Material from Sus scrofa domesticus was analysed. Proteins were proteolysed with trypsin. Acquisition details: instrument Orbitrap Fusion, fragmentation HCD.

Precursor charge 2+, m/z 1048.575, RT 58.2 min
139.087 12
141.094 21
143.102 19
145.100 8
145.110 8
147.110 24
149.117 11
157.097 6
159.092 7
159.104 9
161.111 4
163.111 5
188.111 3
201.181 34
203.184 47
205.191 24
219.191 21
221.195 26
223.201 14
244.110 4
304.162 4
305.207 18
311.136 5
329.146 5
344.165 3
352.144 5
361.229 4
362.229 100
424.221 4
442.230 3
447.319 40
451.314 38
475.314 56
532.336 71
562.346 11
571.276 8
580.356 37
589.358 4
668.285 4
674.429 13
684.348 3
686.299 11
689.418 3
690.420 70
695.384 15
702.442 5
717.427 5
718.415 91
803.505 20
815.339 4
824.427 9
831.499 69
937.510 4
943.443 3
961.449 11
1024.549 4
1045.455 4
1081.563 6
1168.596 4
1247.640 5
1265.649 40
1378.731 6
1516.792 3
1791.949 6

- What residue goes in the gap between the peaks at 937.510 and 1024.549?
  A difference of 87.039 is observed; it matches serine (S), residue mass 87.032.

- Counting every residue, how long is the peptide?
  Residue count: 14.

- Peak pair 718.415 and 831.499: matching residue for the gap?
  Spacing 113.084 -> leucine or isoleucine (L/I), residue mass 113.084.

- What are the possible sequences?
  * [+304.2054]-GIGWLPSGSLEDEK[+304.2054] 99%

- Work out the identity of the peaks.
  Imm-W: 159.092
internal PSGS: 329.146
b1: 362.229
internal PSGSL: 442.230
a2: 447.319
y1: 451.314
b2: 475.314
b3: 532.336
y2-H2O: 562.346
y2: 580.356
a4: 690.420
y3: 695.384
b4: 718.415
a5: 803.505
y4: 824.427
b5: 831.499
y5: 937.510
y6: 1024.549
y7: 1081.563
y8: 1168.596
y9-H2O: 1247.640
y9: 1265.649
y10: 1378.731
b12: 1516.792

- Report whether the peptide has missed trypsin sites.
  No, none.